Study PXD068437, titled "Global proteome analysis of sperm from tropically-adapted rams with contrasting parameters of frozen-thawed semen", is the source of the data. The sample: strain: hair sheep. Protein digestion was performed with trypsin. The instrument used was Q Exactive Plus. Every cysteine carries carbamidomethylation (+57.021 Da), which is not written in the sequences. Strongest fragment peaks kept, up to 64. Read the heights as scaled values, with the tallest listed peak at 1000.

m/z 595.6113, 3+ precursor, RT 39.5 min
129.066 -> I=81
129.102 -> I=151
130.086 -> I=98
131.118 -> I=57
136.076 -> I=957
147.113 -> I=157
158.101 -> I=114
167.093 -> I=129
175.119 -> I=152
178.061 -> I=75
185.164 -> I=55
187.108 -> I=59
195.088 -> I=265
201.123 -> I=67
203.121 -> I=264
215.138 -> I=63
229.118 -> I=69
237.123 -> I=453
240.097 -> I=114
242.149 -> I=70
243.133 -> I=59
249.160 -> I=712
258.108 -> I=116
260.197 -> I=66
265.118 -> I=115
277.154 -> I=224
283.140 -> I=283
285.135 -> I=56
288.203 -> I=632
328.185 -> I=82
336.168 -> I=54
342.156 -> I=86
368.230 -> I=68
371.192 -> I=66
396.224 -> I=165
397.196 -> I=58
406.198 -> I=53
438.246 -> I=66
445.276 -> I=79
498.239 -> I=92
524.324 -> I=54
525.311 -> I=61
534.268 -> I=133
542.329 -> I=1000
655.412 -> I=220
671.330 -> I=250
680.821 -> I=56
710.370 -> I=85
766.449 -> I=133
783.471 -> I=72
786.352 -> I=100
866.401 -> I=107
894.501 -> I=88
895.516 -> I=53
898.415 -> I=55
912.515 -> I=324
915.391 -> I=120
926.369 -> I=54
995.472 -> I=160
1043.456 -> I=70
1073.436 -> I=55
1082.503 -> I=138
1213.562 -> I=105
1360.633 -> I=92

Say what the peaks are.
288.203 = y2, 203.121 = a2, 671.330 = y5, 175.119 = y1, 534.268 = y4, 915.391 = y7, 1213.562 = y10, 786.352 = y6, 1360.633 = y11, 1043.456 = y8, 680.821 = y11²⁺, 336.168 = y5²⁺

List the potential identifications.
{"MVGHFGLQEDHMDLR": 0.99}

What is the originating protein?
Uncharacterized protein (JEQ12_013349, A0A6P7E126), residues 86 to 100.

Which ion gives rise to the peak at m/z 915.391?
The ion y7 accounts for m/z 915.391: the last 7 residues (EDHMDLR), charge 1+.